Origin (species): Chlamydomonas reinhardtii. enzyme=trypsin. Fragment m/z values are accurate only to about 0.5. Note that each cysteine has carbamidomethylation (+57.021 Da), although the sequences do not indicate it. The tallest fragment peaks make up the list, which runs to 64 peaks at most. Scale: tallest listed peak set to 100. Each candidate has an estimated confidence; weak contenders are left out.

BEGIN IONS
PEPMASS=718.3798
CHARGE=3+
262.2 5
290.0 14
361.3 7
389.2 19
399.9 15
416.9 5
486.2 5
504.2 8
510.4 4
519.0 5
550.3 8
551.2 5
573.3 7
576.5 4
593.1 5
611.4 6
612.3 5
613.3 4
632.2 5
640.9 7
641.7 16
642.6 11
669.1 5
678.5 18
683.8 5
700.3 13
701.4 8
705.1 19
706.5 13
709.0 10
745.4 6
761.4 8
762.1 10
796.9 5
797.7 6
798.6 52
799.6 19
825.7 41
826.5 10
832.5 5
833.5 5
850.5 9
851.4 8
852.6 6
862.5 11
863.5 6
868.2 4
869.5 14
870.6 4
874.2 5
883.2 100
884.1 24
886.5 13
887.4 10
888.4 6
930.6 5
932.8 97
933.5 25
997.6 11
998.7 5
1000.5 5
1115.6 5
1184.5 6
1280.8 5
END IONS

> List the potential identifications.
CEVDGAIKGPEGAAPQTVLIK 99%

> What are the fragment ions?
262.2 = a2; 290.0 = b2; 389.2 = b3; 399.9 = y7^2; 486.2 = b4-H2O; 504.2 = b4; 573.3 = y5; 632.2 = b6; 640.9 = y13^2; 678.5 = b14^2; 705.1 = y14^2; 745.4 = b7; 761.4 = y15^2; 796.9 = y16^2; 798.6 = y7; 799.6 = y7+i; 825.7 = y17^2; 832.5 = b17-H2O^2; 869.5 = y8; 870.6 = y8+i; 883.2 = y18^2; 932.8 = y19^2; 997.6 = y10; 998.7 = y10+i; 1280.8 = y13

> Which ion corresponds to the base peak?
m/z 883.2 = y18^2; the last 18 residues (DGAIKGPEGAAPQTVLIK), charge 2+.

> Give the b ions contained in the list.
b2, b3, b4, b6, b7 and b14.

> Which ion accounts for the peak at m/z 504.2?
m/z 504.2 corresponds to b4, i.e. the first 4 residues (CEVD), charge 1+.

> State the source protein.
Eukaryotic translation initiation factor 3 subunit 7 (CHLRE_05g242300v5, A0A2K3DSI2), residues 367 to 387.